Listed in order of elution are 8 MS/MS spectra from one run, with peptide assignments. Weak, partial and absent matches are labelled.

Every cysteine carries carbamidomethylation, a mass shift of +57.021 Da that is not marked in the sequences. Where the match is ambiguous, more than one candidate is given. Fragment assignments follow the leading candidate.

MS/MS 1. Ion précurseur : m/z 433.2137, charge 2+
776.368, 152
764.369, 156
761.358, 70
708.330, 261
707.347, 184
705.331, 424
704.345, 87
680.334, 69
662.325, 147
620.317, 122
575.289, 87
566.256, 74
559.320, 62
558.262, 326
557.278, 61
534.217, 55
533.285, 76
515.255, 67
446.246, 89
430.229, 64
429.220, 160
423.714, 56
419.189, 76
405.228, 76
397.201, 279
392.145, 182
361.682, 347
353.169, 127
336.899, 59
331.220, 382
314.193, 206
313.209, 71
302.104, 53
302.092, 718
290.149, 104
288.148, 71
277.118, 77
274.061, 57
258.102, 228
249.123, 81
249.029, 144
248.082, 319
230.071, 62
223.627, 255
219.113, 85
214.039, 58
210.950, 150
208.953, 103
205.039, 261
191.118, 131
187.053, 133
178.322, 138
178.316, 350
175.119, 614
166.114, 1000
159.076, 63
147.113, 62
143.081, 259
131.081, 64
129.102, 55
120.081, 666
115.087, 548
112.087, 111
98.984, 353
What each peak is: 175.119 (y1), 405.228 (y3), 533.285 (y4), 620.317 (y5), 707.347 (y6), 764.369 (y7), 159.076 (b2), 288.148 (y2-H2O), 131.081 (a2), 112.087 (R-NH3 immonium)
ID: TGSSQVMR
Confidence in the match: probable
Theoretical neutral mass: 864.4124 Da; Explained intensity: 13%; Cleavages seen: 6 of 7

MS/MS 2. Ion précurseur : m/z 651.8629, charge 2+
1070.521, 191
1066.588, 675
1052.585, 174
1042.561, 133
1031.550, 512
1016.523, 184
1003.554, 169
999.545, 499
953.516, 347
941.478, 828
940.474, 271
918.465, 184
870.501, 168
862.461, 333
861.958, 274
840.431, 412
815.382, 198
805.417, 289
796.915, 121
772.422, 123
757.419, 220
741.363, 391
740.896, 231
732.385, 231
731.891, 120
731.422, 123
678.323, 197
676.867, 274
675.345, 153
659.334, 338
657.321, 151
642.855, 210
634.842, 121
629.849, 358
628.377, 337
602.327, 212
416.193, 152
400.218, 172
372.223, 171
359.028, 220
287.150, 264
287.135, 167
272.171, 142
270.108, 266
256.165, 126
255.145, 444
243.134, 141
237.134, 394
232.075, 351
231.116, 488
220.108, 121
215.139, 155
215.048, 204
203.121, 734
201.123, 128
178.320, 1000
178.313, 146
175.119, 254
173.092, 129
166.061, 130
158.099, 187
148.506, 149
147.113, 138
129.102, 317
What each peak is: 175.119 (y1), 272.171 (y2), 628.377 (y6), 757.419 (y7), 870.501 (y8), 999.545 (y9), 675.345 (b5), 918.465 (b8), 1031.550 (b9), 255.145 (y2-NH3), 287.150 (b2-NH3), 416.193 (b3-NH3), 1003.554 (a9), 642.855 (parent-H2O²⁺)
ID: FRELEAATLPR
Confidence in the match: favoured
Lower-ranked matches: FRELEAATIPR (outside chance)

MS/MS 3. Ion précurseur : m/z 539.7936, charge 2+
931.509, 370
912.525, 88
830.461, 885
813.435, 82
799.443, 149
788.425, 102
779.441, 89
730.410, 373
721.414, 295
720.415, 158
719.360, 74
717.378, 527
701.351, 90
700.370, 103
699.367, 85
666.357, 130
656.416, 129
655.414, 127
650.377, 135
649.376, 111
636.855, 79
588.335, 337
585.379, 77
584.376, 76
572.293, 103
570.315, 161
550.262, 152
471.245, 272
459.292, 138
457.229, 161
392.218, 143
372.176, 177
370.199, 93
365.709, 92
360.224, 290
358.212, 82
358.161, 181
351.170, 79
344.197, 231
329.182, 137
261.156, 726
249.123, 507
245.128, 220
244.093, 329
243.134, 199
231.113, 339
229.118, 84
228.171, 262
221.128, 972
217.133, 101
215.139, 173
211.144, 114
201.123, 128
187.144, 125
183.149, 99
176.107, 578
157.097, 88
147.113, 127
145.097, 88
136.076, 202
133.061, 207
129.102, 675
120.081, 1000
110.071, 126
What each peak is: 133.061 (y1), 261.156 (y2), 360.224 (y3), 459.292 (y4), 588.335 (y5), 717.378 (y6), 830.461 (y7), 931.509 (y8), 249.123 (b2), 719.360 (b6), 699.367 (y6-H2O), 813.435 (y7-NH3), 231.113 (b2-H2O), 344.197 (b3-H2O), 701.351 (b6-H2O), 221.128 (a2), 187.144 (int TL-CO), 201.123 (int EV-CO), 215.139 (int TL), 228.171 (int VK), 229.118 (int EV), 243.134 (int LE), 358.161 (int EEV), 372.176 (int LEE), 457.229 (int EEVV), 471.245 (int LEEV), 120.081 (F immonium)
ID: FTLEEVVKN
Confidence in the match: secure
Theoretical neutral mass: 1077.5706 Da; Explained intensity: 59%; Cleavages seen: 8 of 8

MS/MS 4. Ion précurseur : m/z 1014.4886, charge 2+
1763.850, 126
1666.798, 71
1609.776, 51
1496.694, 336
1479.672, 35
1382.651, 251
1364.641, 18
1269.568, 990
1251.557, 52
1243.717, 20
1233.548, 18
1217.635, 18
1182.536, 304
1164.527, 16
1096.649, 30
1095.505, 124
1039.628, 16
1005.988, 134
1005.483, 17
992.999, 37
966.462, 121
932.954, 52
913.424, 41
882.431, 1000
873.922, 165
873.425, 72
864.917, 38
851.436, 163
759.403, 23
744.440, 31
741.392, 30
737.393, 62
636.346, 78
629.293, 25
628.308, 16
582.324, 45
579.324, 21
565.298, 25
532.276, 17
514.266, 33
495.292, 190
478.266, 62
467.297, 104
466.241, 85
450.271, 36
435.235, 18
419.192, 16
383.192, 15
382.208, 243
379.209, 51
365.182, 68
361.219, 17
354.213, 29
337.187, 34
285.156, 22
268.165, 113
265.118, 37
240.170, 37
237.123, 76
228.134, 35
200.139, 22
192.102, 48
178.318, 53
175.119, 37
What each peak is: 175.119 (y1), 379.209 (y3), 466.241 (y4), 579.324 (y5), 636.346 (y6), 737.393 (y7), 851.436 (y8), 966.462 (y9), 1095.505 (y10), 1182.536 (y11), 1269.568 (y12), 1382.651 (y13), 1496.694 (y14), 1609.776 (y15), 1666.798 (y16), 1763.850 (y17), 882.431 (y17²⁺), 932.954 (y18²⁺), 265.118 (b2), 419.192 (b4), 532.276 (b5), 759.403 (b7), 1164.527 (y11-H2O), 1251.557 (y12-H2O), 1364.641 (y13-H2O), 1479.672 (y14-NH3), 873.425 (y17-H2O²⁺), 873.922 (y17-NH3²⁺), 514.266 (b5-H2O), 628.308 (b6-H2O), 629.293 (b6-NH3), 741.392 (b7-H2O), 237.123 (a2), 1005.483 (parent-H2O²⁺), 200.139 (int LN-CO), 228.134 (int LN), 268.165 (int PGL), 285.156 (int GLN), 382.208 (int PGLN), 495.292 (int PGLNI), 582.324 (int PGLNIS)
ID: YTPGLNISSEDNTGLSGFR
Confidence in the match: secure
Theoretical neutral mass: 2026.9596 Da; Explained intensity: 85%; Cleavages seen: 17 of 18

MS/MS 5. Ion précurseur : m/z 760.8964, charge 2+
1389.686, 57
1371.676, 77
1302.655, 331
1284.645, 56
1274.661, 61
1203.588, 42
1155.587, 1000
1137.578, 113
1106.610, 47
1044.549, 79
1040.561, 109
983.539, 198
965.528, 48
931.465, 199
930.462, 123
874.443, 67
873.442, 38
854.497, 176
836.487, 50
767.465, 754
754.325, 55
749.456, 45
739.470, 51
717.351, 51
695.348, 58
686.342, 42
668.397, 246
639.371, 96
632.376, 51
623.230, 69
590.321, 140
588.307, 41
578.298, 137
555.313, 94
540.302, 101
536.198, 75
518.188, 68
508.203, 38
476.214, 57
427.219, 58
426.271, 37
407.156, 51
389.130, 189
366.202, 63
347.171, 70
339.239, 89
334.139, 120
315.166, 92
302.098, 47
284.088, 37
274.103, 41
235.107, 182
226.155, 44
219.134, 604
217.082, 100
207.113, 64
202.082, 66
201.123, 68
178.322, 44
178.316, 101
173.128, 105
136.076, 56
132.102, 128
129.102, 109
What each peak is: 132.102 (y1), 219.134 (y2), 366.202 (y3), 754.325 (y7), 226.155 (b2), 339.239 (b3), 426.271 (b4), 555.313 (b5), 668.397 (b6), 767.465 (b7), 854.497 (b8), 983.539 (b9), 1040.561 (b10), 1155.587 (b11), 578.298 (b11²⁺), 1302.655 (b12), 1389.686 (b13), 695.348 (b13²⁺), 201.123 (y2-H2O), 749.456 (b7-H2O), 836.487 (b8-H2O), 965.528 (b9-H2O), 1137.578 (b11-H2O), 1284.645 (b12-H2O), 1371.676 (b13-H2O), 686.342 (b13-H2O²⁺), 739.470 (a7), 1274.661 (a12), 207.113 (int FS-CO), 217.082 (int SE), 235.107 (int FS), 274.103 (int SEG), 284.088 (int EGD-H2O), 302.098 (int EGD), 389.130 (int SEGD), 407.156 (int GDFS), 427.219 (int PLSE), 540.302 (int PLSEL), 639.371 (int PLSELV)
ID: KPLSELVSEGDFSL
Confidence in the match: secure
Theoretical neutral mass: 1519.7770 Da; Explained intensity: 75%; Cleavages seen: 12 of 13

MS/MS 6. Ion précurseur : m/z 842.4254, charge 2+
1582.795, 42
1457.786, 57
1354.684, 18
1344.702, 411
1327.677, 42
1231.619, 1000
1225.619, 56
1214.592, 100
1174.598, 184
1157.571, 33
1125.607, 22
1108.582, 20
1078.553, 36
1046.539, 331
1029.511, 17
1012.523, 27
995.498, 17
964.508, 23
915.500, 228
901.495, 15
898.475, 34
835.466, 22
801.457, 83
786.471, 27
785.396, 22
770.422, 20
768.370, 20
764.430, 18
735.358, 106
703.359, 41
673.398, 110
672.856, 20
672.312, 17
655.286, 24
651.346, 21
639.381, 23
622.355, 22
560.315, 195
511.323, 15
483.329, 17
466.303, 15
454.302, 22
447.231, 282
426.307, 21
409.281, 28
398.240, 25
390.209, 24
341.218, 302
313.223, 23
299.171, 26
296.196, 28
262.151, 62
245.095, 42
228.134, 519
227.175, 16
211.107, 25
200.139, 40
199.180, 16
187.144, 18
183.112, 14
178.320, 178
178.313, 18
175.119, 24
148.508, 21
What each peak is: 175.119 (y1), 651.346 (y5), 764.430 (y6), 835.466 (y7), 964.508 (y8), 1078.553 (y9), 1225.619 (y10), 735.358 (y12²⁺), 1582.795 (y13), 703.359 (y12-CH4SO²⁺), 187.144 (a2)
ID: TLPM(ox)FNEALTFVER
Confidence in the match: probable
Theoretical neutral mass: 1682.8338 Da; Explained intensity: 8%; Cleavages seen: 9 of 13
Likely also present: LNILGQMNQIIGQSR [z=2] - 228.134 (b2), 262.151 (y2), 341.218 (b3), 390.209 (y3), 447.231 (y4), 454.302 (b4), 511.323 (b5), 560.315 (y5), 639.381 (b6), 673.398 (y6), 770.422 (b7), 801.457 (y7), 915.500 (y8), 1012.523 (b9), 1046.539 (y9), 1125.607 (b10), 1174.598 (y10), 1231.619 (y11), 1344.702 (y12), 1457.786 (y13)

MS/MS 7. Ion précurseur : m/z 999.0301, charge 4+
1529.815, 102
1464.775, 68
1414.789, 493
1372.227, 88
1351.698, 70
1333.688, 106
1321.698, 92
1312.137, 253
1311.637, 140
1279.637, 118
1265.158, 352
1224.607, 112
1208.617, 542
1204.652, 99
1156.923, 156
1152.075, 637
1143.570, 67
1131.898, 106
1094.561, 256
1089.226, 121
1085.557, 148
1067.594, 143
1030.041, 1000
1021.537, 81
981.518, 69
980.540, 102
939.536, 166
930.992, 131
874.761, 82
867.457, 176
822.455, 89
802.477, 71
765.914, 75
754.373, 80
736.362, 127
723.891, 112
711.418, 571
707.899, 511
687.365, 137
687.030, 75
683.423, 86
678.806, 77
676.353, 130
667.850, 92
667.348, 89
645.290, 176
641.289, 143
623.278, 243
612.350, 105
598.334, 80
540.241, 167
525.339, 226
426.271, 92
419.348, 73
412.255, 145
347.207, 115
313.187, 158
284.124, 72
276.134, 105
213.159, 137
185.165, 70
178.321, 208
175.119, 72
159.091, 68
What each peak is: 175.119 (y1), 802.477 (y7), 939.536 (y8), 1067.594 (y9), 1204.652 (y10), 1414.789 (y12), 707.899 (y12²⁺), 1529.815 (y13), 930.992 (y16²⁺), 981.518 (y17²⁺), 1030.041 (y18²⁺), 687.030 (y18³⁺), 1094.561 (y19²⁺), 1152.075 (y20²⁺), 1208.617 (y21²⁺), 1265.158 (y22²⁺), 1321.698 (y23²⁺), 1372.227 (y24²⁺), 1156.923 (y31³⁺), 213.159 (b2), 412.255 (b4), 525.339 (b5), 711.418 (b6), 1351.698 (b13), 1464.775 (b14), 683.423 (y6-H2O), 1085.557 (y19-H2O²⁺), 1143.570 (y20-NH3²⁺), 1333.688 (b13-H2O), 185.165 (a2), 284.124 (int PGE), 313.187 (int LAQ), 426.271 (int LAQL), 540.241 (int PGEAGQ), 645.290 (int PTSMLD), 159.091 (W immonium), 687.365 (y18³⁺ M+1)
ID: VLAQLWPGEAGQTLLLDEPTSMLDPLHQHTTLQAIR
Confidence in the match: secure
Theoretical neutral mass: 3992.0830 Da; Explained intensity: 70%; Cleavages seen: 20 of 35

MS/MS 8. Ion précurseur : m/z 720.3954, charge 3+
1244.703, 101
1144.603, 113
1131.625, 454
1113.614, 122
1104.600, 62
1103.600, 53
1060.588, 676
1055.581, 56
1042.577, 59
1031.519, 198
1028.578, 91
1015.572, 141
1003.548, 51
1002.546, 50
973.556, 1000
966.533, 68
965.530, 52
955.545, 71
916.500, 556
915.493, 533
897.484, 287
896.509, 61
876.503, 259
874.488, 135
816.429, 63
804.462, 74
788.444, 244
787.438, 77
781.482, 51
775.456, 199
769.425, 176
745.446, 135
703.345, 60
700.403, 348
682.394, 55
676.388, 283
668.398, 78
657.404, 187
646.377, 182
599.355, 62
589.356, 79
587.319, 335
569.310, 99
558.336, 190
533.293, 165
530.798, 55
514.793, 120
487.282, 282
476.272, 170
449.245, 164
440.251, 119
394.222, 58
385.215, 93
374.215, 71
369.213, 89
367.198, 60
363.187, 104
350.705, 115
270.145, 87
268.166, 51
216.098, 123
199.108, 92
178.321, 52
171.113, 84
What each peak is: 374.215 (y3), 558.336 (y5), 657.404 (y6), 788.444 (y7), 916.500 (y8), 1015.572 (y9), 703.345 (b7), 816.429 (b8), 1031.519 (b10), 1144.603 (b11), 268.166 (b3-NH3)
ID: KVGADTMLSQIVQMVALAQR
Confidence in the match: probable
Theoretical neutral mass: 2158.1602 Da; Explained intensity: 18%; Cleavages seen: 9 of 19
Likely also present: VPVGTTIIDSATQEVIGDLTK [z=3] - 476.272 (y4), 533.293 (y5), 646.377 (y6), 668.398 (b7), 745.446 (y7), 781.482 (b8), 874.488 (y8), 896.509 (b9), 1002.546 (y9), 1103.600 (y10)

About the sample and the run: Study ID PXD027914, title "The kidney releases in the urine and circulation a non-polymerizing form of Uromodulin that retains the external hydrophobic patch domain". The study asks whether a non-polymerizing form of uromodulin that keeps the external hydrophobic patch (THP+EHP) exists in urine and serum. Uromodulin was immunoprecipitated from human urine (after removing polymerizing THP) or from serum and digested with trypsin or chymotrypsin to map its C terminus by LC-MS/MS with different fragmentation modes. Sample conditions: organism: Homo sapiens; method: Orbitrap Fusion Lumos, trypsin digest, EThcD. Proteolysis was carried out with trypsin. The method of fragmentation was HCD.